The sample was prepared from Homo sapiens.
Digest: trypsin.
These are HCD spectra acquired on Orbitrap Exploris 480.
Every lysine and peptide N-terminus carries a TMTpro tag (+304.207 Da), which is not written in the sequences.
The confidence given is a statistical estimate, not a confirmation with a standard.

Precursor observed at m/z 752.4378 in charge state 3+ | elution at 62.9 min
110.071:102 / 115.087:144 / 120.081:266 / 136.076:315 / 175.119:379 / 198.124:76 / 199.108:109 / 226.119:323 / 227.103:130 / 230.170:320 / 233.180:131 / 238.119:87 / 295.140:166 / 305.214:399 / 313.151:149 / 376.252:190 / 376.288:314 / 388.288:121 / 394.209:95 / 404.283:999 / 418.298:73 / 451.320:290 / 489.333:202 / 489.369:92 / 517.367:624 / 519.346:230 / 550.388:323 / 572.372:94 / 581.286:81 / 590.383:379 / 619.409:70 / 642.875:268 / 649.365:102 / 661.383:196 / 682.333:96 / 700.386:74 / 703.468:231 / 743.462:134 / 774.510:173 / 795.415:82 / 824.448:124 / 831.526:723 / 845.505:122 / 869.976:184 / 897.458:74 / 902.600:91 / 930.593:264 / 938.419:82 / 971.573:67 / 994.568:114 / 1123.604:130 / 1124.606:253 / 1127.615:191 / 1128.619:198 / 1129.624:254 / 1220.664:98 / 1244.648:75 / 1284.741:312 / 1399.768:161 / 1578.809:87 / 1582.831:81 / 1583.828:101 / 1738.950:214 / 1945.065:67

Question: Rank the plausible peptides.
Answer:
  VIPELN(deam)GKLTGMAFR: very strong

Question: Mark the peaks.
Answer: 404.283 [b1]; 517.367 [b2]; 305.214 [cleaved tag]; 175.119 [y1]; 376.288 [a1]; 1284.741 [y9]; 642.875 [y9^2]; 120.081 [imm F]; 1738.950 [y13]; 869.976 [y13^2]; 1399.768 [y10]; 743.462 [b4]; 682.333 [y6]; 489.369 [a2]; 795.415 [y7]; 581.286 [y5]; 700.386 [y10^2]; 971.573 [b6]

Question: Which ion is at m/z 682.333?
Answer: m/z 682.333 is assigned as y6, that is, the last 6 residues (TGMAFR), charge 1+.

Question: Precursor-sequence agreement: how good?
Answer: Expected m/z 752.4408; deviation -3.9 ppm.

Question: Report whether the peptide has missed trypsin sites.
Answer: 1 found, after K8.